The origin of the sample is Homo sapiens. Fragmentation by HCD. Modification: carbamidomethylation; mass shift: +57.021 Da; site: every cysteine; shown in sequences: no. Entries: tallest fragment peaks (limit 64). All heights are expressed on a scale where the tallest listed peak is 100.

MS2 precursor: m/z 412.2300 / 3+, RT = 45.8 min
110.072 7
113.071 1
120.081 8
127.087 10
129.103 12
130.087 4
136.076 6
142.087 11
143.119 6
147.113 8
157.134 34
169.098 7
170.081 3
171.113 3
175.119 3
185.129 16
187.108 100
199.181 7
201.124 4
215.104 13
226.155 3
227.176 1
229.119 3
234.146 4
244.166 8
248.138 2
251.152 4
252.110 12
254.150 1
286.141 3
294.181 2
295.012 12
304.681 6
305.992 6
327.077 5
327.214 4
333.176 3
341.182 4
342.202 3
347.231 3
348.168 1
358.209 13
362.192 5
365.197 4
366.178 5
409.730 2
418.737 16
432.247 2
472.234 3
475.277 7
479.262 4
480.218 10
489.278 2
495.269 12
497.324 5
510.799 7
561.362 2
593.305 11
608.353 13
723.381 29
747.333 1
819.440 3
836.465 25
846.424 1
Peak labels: 147.113 y(1) +K, 244.166 y(2) +P, 358.209 y(3) +N, 495.269 y(4) +H, 248.138 y(4)++, 608.353 y(5) +L, 304.681 y(5)++, 723.381 y(6) +D, 362.192 y(6)++, 836.465 y(7) +L, 418.737 y(7)++, 475.277 y(8)++ +L, 510.799 y(9)++ +A, 215.104 b(2) +DV, 286.141 b(3) +A, 129.103 y(1)-H2O, 130.087 y(1)-NH3, 226.155 y(2)-H2O, 341.182 y(3)-NH3, 819.440 y(7)-NH3, 409.730 y(7)-H2O++, 187.108 a(2), 143.119 internal VA-CO, 157.134 internal AL-CO, 171.113 internal VA, 185.129 internal AL, 199.181 internal LL-CO, 201.124 internal LD-CO, 227.176 internal LL, 229.119 internal LD, 251.152 internal LH, 252.110 internal HN, 342.202 internal LLD, 365.197 internal LHN, 366.178 internal DLH, 479.262 internal LDLH, 480.218 internal DLHN, 110.072 H immonium
Matches:
* DVALLDLHNPK: 0.90
Formula: C55H91N15O17
Matched intensity: 78%
Bond coverage: 9 of 10
Protein: Peptidyl-prolyl cis-trans isomerase FKBP9 (FKBP9, O95302)